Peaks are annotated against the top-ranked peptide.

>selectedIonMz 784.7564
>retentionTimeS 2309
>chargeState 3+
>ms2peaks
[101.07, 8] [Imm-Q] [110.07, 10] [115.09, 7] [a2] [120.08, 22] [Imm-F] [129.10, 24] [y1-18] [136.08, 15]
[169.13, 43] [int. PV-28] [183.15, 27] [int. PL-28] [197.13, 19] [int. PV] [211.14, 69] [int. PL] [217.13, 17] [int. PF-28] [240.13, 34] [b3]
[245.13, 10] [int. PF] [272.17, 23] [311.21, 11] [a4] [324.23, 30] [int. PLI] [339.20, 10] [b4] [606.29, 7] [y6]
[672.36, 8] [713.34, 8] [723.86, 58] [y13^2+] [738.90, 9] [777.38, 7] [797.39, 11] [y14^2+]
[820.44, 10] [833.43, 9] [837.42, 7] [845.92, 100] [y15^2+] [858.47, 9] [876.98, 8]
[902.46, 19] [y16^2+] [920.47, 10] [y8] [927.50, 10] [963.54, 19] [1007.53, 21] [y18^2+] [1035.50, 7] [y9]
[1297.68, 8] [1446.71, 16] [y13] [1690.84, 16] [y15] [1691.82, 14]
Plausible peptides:
* AAPVPLIPFPSQVDWKTGTCPK	0.90
Calculated monoisotopic mass: 2351.2348 Da
Backbone bonds with an ion: 9 of 21
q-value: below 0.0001
Order taken from the database: A1-P3, P5-L6, P10-V13, W15-K16, T17-K22

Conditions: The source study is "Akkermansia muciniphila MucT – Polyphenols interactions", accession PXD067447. The analysed material came from Akkermansia muciniphila ATCC BAA-835. Recorded for this sample: strain: MucT (ATCC BAA-835); material: cells; medium: basal medium; treatment: vehicle control; time: 21 h. Proteins were proteolysed with trypsin. Measured on Orbitrap Exploris 480 (HCD).